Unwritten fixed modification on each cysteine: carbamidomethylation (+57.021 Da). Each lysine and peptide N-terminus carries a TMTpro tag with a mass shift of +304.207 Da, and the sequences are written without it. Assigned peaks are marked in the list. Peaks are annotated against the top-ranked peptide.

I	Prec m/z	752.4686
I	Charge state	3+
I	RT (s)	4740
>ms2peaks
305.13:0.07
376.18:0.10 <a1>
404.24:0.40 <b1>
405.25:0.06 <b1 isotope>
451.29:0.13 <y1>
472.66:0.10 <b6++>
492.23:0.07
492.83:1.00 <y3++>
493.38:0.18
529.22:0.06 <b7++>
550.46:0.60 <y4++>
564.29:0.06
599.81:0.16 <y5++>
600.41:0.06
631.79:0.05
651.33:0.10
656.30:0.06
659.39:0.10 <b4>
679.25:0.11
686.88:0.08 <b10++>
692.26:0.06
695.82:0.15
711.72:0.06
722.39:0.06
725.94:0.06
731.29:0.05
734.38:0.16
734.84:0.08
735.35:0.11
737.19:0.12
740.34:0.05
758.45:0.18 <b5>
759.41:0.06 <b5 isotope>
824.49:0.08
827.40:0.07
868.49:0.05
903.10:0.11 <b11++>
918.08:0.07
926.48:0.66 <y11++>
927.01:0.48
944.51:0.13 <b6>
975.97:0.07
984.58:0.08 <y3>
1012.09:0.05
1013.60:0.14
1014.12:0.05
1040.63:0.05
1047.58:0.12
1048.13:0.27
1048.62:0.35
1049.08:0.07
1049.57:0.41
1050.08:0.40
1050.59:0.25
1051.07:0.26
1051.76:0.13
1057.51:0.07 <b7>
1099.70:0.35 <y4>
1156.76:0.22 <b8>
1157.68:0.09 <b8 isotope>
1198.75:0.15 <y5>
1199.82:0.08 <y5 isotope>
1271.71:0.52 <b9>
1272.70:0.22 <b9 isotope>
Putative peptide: VPSAVWIVDTKK, 99%
Modifications: only the fixed ones; Calculated mass: 2254.3871 Da; Matched intensity: 53%; Backbone bonds with an ion: 9 of 11; From protein: Small ribosomal subunit protein uS2 (rpsB, A0A291QG86); Residues: 158-169; Measured neutral mass: 2254.384 Da

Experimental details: The material is from Streptomyces formicae. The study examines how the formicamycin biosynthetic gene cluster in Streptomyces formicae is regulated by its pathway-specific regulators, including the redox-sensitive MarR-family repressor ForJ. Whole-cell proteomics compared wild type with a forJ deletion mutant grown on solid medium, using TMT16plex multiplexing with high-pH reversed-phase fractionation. Sample details: material: whole-cell biomass; medium: SFM agar; time: 5 days growth. Digestion was done with trypsin. Spectra were recorded on Orbitrap Eclipse using CID fragmentation. The fragment scans are low resolution (about ±0.5 m/z).